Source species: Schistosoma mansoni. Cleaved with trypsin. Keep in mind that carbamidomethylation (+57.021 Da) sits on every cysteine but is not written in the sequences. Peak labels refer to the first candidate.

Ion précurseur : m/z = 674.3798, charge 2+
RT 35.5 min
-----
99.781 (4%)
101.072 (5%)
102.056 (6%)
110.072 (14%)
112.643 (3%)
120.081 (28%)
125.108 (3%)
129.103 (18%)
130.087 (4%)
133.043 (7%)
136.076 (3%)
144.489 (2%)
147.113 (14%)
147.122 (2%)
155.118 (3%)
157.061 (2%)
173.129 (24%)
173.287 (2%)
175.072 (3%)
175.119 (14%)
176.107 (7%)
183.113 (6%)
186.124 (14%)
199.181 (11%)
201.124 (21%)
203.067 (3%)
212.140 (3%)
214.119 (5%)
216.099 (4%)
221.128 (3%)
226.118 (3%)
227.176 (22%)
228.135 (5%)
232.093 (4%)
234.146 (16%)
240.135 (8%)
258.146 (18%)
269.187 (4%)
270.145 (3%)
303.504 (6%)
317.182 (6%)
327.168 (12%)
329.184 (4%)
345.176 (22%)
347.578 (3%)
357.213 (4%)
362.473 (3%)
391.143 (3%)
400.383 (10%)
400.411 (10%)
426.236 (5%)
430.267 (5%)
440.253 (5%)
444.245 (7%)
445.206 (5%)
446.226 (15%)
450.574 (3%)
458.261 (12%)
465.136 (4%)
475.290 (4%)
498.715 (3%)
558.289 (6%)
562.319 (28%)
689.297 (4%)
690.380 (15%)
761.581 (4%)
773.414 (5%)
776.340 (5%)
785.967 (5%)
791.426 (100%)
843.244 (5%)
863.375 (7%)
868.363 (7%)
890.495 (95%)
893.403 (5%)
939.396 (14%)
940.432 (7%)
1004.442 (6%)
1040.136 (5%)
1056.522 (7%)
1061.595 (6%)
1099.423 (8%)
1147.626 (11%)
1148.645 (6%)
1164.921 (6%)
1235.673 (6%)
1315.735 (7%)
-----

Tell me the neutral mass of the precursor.
Taking the proton mass 1.00728 off the m/z and then multiplying by 2 gives 1346.745 Da.

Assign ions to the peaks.
101.072 (imm Q), 129.103 (y1-H2O), 130.087 (y1-NH3), 147.113 (y1), 157.061 (int SS-H2O), 173.129 (a2), 175.072 (int SS), 183.113 (b2-H2O), 201.124 (b2), 216.099 (int QS), 232.093 (int SSG), 234.146 (y2), 240.135 (int SGL-H2O), 258.146 (int SGL), 270.145 (b3-H2O), 317.182 (a4), 327.168 (b4-H2O), 329.184 (int VTQ), 345.176 (b4), 357.213 (int SGLV), 430.267 (a5), 440.253 (b5-H2O), 445.206 (int TQSQ), 458.261 (b5), 475.290 (y4), 562.319 (y5), 690.380 (y6), 773.414 (y7-H2O), 791.426 (y7), 890.495 (y8), 1147.626 (y11)

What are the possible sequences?
LSSGLVTQSQISK (0.98)

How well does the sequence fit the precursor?
Theory gives m/z 674.3775; the error is then +3.3 ppm.

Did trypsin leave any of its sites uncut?
None.

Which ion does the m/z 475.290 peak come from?
The peak at m/z 475.290 is y4: the last 4 residues (QISK), charge 1+.

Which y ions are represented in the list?
y1, y2, y4, y5, y6, y7, y8 and y11.